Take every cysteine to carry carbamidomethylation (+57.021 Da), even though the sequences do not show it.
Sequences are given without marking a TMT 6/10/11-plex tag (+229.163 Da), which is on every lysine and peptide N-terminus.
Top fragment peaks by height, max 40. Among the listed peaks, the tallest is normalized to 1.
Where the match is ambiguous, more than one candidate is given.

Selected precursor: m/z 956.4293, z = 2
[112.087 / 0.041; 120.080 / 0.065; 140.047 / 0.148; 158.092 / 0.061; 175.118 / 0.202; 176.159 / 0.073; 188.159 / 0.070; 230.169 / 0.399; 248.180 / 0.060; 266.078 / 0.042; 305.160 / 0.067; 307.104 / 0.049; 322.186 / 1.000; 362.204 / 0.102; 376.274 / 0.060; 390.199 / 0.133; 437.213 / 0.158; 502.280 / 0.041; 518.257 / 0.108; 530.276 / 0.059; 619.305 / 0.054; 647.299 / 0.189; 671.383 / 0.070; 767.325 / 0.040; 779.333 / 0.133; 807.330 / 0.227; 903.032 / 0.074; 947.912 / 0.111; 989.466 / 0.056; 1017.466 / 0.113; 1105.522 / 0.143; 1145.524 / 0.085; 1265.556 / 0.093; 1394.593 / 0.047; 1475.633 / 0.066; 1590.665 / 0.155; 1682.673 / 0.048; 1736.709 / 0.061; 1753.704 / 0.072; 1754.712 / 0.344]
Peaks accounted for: y1+ (175.118), y2+ (322.186), y3+ (437.213), y6+ (767.325), y9+ (1105.522), y10+ (1265.556), y11+ (1394.593), b1+ (390.199), b2+ (518.257), b3+ (647.299), b4+ (807.330), b6+ (1017.466), b7+ (1145.524), b10+ (1475.633), b11+ (1590.665), y1-NH3+ (158.092), y2-NH3+ (305.160), a1+ (362.204), a3+ (619.305), a4+ (779.333), a6+ (989.466), prec-NH3++ (947.912), immonium R-NH3 (112.087), immonium F (120.080), tag ion (230.169)
Proposed sequence: CQECPLQNTDDFR
Estimated probability: 99%
Calculated monoisotopic mass: 1910.8454 Da | Bond coverage: 9 of 12 | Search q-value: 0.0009 | Protein: Uncharacterized protein (NEMVEDRAFT_v1g224395, A7TA59) | Cleavage: one end was not made by the enzyme | Stretches of unproven order: P5-L6, N8-D10

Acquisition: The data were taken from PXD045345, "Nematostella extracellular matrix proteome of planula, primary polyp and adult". The biological material was derived from Nematostella vectensis. Sample conditions: material: decellularized mesoglea (extracellular matrix). Digestion protease: trypsin. Tandem mass spectra were obtained on Q Exactive.